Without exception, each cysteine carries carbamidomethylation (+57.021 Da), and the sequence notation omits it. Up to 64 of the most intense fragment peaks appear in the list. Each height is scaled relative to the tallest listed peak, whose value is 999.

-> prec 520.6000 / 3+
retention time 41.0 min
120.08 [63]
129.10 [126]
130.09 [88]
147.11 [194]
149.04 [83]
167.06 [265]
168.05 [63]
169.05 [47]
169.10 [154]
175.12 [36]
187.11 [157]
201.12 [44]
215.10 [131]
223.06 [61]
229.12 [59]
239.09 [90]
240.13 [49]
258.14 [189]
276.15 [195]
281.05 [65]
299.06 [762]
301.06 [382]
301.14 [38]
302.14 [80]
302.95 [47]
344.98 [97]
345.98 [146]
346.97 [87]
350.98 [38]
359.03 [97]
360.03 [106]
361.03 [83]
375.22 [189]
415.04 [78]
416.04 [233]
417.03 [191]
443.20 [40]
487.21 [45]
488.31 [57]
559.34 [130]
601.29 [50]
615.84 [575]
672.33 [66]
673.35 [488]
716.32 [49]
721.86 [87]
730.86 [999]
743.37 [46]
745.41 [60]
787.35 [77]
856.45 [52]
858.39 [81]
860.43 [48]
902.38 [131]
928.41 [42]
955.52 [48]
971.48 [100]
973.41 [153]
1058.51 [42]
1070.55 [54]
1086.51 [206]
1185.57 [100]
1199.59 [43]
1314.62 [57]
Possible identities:
1) VDDTRIDADAIVEK, probability 0.99
PTMs: none | Monoisotopic mass: 1558.7839 Da | Precursor error: -3.6 ppm | Protein match: Early estrogen-induced gene 1 protein (EEIG1, Q5T9C2) | Protein positions: 319-332 | Organism: Homo sapiens | Neutral mass: 1558.778 Da | Order not shown by the fragments: T4-I6, A8-D9
Marked peaks:
120.08 [63] <?>
129.10 [126] <y_1-H2O>
130.09 [88] <y_1-NH3>
147.11 [194] <y_1>
149.04 [83] <?>
167.06 [265] <?>
168.05 [63] <?>
169.05 [47] <?>
169.10 [154] <?>
175.12 [36] <?>
187.11 [157] <a_2>
201.12 [44] <int ID-CO>
215.10 [131] <b_2>
223.06 [61] <?>
229.12 [59] <int ID>
239.09 [90] <?>
240.13 [49] <?>
258.14 [189] <y_2-H2O>
276.15 [195] <y_2>
281.05 [65] <?>
299.06 [762] <?>
301.06 [382] <?>
301.14 [38] <?>
302.14 [80] <?>
302.95 [47] <?>
344.98 [97] <?>
345.98 [146] <?>
346.97 [87] <?>
350.98 [38] <?>
359.03 [97] <?>
360.03 [106] <?>
361.03 [83] <?>
375.22 [189] <y_3>
415.04 [78] <?>
416.04 [233] <?>
417.03 [191] <?>
443.20 [40] <?>
487.21 [45] <?>
488.31 [57] <y_4>
559.34 [130] <y_5>
601.29 [50] <?>
615.84 [575] <y_11 2+>
672.33 [66] <?>
673.35 [488] <y_12 2+>
716.32 [49] <?>
721.86 [87] <y_13-H2O 2+>
730.86 [999] <y_13 2+>
743.37 [46] <?>
745.41 [60] <y_7>
787.35 [77] <?>
856.45 [52] <?>
858.39 [81] <?>
860.43 [48] <y_8>
902.38 [131] <?>
928.41 [42] <?>
955.52 [48] <?>
971.48 [100] <?>
973.41 [153] <?>
1058.51 [42] <?>
1070.55 [54] <?>
1086.51 [206] <?>
1185.57 [100] <b_11>
1199.59 [43] <?>
1314.62 [57] <?>

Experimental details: Taxon: Homo sapiens. Spectra were acquired by HCD fragmentation.